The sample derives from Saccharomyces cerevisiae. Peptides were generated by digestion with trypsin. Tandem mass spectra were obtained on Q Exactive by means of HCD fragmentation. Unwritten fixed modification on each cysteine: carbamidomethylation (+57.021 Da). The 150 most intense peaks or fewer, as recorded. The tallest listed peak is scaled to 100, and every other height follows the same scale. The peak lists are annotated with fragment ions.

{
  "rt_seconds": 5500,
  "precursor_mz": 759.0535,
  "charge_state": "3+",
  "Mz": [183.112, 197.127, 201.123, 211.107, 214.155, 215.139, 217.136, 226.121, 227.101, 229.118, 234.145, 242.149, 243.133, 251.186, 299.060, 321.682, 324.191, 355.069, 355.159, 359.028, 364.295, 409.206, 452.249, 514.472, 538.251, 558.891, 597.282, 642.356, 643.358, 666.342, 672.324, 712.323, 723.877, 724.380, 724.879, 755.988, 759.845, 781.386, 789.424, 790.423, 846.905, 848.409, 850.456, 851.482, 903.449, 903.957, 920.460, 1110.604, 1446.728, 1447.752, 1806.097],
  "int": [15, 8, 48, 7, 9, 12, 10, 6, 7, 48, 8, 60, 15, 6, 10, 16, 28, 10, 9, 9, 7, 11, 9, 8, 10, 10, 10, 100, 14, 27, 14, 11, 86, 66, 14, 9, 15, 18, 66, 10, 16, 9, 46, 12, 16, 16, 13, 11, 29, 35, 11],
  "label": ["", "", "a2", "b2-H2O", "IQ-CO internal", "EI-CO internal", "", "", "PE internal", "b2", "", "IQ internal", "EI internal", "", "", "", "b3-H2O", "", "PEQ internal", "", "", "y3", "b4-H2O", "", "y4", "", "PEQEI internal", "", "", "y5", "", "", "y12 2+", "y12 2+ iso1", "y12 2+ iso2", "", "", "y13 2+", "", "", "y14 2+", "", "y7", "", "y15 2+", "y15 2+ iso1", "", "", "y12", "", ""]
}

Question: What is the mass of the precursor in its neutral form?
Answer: 2274.139 Da [(m/z − 1.00728) × 3].

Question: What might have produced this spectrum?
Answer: EVIQIMDPEQEIALKEFDK (99%)